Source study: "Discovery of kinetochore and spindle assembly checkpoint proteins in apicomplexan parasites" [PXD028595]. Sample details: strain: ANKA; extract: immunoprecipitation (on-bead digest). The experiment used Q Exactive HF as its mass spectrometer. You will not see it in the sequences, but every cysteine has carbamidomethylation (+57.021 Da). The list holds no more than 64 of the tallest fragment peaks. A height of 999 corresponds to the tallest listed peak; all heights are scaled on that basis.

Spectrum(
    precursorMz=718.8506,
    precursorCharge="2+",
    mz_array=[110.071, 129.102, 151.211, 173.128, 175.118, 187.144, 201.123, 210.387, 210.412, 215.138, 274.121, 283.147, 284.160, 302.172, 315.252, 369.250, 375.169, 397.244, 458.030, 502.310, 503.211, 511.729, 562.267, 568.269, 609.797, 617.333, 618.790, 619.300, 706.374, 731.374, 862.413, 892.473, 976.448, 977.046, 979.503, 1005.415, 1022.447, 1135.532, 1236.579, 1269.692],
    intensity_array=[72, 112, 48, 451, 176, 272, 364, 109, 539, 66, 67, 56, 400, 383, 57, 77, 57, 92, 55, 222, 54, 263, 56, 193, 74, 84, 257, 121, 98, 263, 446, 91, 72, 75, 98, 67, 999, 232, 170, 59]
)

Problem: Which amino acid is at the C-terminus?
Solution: Arginine [R].

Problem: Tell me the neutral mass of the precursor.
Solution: A neutral mass of 1435.687 Da follows from (m/z − 1.00728) × 2.

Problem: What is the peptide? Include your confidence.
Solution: SLTICMNDQAKR 0.99

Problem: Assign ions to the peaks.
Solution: a2 at 173.128 | y1 at 175.118 | int(LT-CO) at 187.144 | b2 at 201.123 | int(LT) at 215.138 | int(IC) at 274.121 | b3-H2O at 284.160 | b3 at 302.172 | int(TIC) at 375.169 | b4-H2O at 397.244 | y4 at 502.310 | y8-NH3++ at 503.211 | y8++ at 511.729 | y9++ at 568.269 | y10-H2O++ at 609.797 | y5 at 617.333 | y10++ at 618.790 | y10++ iso1 at 619.300 | y6 at 731.374 | y7 at 862.413 | y8-NH3 at 1005.415 | y8 at 1022.447 | y9 at 1135.532 | y10 at 1236.579

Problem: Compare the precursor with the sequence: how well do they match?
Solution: The theoretical value, m/z 718.8529, yields a relative error of -3.1 ppm.